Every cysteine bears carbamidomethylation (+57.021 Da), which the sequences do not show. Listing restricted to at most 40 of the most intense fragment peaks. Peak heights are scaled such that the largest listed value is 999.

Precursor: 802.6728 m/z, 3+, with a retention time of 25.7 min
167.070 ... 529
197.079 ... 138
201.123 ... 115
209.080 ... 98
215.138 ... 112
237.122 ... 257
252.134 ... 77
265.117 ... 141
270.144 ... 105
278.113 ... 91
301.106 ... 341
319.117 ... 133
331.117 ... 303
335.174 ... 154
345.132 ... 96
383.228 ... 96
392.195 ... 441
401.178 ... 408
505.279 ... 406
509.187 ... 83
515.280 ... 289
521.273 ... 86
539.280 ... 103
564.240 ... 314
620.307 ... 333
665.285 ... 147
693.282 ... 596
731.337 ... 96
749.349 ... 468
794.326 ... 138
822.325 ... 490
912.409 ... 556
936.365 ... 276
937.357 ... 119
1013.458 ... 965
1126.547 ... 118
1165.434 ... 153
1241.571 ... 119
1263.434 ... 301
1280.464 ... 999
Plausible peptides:
1) REDYEENNDDITYEDLGGMK [99%]
Modifications: none
Molecular formula: C99H148N26O42S
Precursor error: +0.0 ppm
Bond coverage: 14 of 19
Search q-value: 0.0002
Protein: Putative cell division cycle ATPase (PF07_0047, P46468)
Species: Plasmodium falciparum
Precursor neutral mass: 2404.997 Da
Residues whose order the peaks leave open: R1-D3, N8-D9, G18-K20
Peak assignments:
int. IT: 215.138
int. TY-28: 237.122
int. TY: 265.117
y3: 335.174
y4: 392.195
b3: 401.178
y5: 505.279
int. TYED: 509.187
b4: 564.240
y6: 620.307
a5: 665.285
b5: 693.282
y7-18: 731.337
y7: 749.349
a6: 794.326
b6: 822.325
y8: 912.409
b7: 936.365
y9: 1013.458
y10: 1126.547
b9: 1165.434
y11: 1241.571
b10-17: 1263.434
b10: 1280.464

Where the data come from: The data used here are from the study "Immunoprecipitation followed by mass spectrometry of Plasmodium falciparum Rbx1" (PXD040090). Sampled organism(s): Plasmodium falciparum 3D7. Sample conditions: genotype: episomal PfRbx1-myc expression; treatment: Myc-Trap immunoprecipitation; extract: anti-Myc immunoprecipitate eluate. Protease: trypsin. Which instrument and fragmentation? Q Exactive HF and HCD.